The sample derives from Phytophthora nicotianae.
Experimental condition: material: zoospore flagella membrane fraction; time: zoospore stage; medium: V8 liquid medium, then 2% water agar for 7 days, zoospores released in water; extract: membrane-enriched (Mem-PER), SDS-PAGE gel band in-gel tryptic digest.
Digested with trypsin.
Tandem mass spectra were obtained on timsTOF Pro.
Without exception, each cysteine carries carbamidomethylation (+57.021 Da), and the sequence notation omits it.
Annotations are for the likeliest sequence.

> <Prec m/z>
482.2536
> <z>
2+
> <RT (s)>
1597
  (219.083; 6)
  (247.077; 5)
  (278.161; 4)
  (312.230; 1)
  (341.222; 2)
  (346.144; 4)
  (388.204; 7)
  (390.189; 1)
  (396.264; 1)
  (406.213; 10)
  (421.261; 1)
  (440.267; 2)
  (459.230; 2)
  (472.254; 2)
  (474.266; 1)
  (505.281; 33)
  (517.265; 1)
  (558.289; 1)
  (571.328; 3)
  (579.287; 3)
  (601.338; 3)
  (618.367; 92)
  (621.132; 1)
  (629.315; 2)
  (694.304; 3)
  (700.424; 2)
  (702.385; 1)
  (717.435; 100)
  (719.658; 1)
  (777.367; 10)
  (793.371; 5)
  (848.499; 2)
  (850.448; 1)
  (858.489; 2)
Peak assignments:
406.213	y(3)
505.281	y(4)
618.367	y(5)
717.435	y(6)
247.077	b(2)
346.144	b(3)
459.230	b(4)
388.204	y(3)-H2O
601.338	y(5)-NH3
219.083	a(2)
312.230	int VLV
341.222	int LVQ
Best hit: DMVLVQMK
Confidence: near certain
Mods: none; Calculated monoisotopic mass: 962.4929 Da; Precursor error: -0.3 ppm; Bonds covered: 4 of 7; Neutral mass: 962.493 Da